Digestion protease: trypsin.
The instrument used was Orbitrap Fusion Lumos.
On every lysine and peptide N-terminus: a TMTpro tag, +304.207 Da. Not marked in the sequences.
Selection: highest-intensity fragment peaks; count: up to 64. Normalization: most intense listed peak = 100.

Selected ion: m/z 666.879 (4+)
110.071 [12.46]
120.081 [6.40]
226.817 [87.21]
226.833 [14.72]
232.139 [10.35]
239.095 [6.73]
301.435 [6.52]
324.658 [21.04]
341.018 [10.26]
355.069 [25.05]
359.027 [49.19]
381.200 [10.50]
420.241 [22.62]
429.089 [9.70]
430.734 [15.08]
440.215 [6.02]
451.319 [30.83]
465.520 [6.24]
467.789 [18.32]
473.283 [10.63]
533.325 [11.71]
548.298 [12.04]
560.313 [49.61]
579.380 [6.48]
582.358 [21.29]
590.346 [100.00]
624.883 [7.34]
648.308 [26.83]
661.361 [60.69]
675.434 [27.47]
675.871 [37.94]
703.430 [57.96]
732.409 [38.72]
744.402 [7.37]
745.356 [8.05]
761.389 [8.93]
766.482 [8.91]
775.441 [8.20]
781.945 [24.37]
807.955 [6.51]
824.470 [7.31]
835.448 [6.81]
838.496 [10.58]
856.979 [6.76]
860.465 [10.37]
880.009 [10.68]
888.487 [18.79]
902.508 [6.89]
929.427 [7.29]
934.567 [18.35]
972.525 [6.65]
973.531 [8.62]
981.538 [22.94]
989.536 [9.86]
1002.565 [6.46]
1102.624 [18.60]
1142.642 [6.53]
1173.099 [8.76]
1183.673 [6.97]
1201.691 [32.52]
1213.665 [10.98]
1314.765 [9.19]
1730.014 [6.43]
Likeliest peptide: DIGLPGVADAHIVLTNLTSQIGR (0.99)
Theoretical neutral mass: 2663.4931 Da
Backbone bonds with an ion: 15 of 22
Observed mass: 2663.487 Da
Residues the ladder does not order: P5-D9, N16-L17, Q20-I21, G22-R23
Ion assignments:
110.071: immonium H
232.139: y(2)
420.241: b(1)
440.215: internal-PGVAD
473.283: y(4)
533.325: b(2)
560.313: y(5)
590.346: b(3)
661.361: y(6)
675.434: a(4)
675.871: b(11)++
703.430: b(4)
732.409: b(12)++
781.945: b(13)++
838.496: b(14)++
880.009: b(15)-H2O++
888.487: y(8)
981.538: y(19)++
989.536: y(9)
1002.565: b(17)++
1102.624: y(10)
1142.642: b(9)
1183.673: y(11)-H2O
1201.691: y(11)
1213.665: b(10)
1314.765: y(12)